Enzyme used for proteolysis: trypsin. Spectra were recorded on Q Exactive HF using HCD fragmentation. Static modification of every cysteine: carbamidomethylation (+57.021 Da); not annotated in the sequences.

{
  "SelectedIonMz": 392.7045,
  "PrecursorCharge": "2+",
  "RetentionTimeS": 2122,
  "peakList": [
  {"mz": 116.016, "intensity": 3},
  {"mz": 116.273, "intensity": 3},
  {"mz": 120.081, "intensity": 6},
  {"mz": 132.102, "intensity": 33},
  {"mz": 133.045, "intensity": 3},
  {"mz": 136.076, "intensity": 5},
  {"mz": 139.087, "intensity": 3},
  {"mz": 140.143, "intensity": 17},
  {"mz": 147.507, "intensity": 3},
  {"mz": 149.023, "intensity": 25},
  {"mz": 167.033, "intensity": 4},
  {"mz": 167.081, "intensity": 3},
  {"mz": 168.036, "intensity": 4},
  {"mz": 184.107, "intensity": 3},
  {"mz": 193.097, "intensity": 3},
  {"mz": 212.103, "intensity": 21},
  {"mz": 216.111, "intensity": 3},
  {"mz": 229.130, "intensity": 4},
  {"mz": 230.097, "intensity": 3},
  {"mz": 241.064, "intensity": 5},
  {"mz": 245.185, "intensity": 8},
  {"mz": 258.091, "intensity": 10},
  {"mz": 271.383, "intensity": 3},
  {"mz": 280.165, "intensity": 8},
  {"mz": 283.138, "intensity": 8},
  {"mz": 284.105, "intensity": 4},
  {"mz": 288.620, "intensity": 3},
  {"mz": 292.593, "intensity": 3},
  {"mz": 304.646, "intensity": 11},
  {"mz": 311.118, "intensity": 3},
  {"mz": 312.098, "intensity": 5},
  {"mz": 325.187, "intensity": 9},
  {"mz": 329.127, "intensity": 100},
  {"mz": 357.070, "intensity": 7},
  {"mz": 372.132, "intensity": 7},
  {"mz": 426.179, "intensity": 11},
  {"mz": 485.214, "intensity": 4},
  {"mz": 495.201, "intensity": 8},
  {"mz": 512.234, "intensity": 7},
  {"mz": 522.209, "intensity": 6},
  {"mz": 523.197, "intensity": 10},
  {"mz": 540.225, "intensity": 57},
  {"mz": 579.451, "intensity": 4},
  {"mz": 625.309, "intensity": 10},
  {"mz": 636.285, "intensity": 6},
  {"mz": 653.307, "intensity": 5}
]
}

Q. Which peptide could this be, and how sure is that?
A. CPAPNLL
Estimated confidence: probable

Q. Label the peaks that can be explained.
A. y1 = 132.102 | a1 = 133.045 | PN-CO internal = 184.107 | PN internal = 212.103 | a2 = 230.097 | y2 = 245.185 | b2 = 258.091 | APN internal = 283.138 | b3-H2O = 311.118 | PNL internal = 325.187 | b3 = 329.127 | b4 = 426.179 | b5-H2O = 522.209 | b5-NH3 = 523.197 | b5 = 540.225 | a6 = 625.309 | b6-NH3 = 636.285 | b6 = 653.307

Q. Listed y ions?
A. y1 and y2.

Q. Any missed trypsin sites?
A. No missed cleavages.

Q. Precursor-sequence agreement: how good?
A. Error in ppm: -0.6 (calculated m/z 392.7047).